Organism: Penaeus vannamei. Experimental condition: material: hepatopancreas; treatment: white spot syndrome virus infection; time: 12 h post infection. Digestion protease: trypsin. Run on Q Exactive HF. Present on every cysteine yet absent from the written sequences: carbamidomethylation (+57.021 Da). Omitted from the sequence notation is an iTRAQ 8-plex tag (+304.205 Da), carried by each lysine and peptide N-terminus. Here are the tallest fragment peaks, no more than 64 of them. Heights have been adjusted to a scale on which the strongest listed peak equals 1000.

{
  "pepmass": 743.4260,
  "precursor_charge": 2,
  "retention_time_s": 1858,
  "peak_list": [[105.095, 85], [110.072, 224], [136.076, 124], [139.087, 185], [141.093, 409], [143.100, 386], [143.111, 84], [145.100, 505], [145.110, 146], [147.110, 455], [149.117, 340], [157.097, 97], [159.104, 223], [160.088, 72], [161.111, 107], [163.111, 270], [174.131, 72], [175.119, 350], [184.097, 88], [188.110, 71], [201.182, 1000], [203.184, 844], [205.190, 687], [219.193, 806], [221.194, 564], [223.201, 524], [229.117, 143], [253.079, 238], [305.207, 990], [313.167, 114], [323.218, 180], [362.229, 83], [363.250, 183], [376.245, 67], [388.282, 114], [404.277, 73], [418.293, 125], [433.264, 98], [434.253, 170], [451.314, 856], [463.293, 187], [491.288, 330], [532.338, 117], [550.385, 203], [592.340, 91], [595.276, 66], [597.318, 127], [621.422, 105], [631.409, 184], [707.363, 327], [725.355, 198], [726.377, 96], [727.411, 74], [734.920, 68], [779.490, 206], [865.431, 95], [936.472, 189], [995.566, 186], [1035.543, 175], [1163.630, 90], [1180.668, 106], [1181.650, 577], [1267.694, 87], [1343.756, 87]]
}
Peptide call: WTDGTAVK, probability 99%
PTMs: only the fixed ones; Precursor error: -5.0 ppm; Matched intensity: 19%; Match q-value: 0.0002; Observed mass: 1484.837 Da
Assigned peaks: y1 (451.31); y2 (550.39); y3 (621.42); y5 (779.49); y7 (995.57); b1 (491.29); b2 (592.34); b3 (707.36); b5 (865.43); b6 (936.47); b7 (1035.54); a1 (463.29); p-NH3++ (734.92)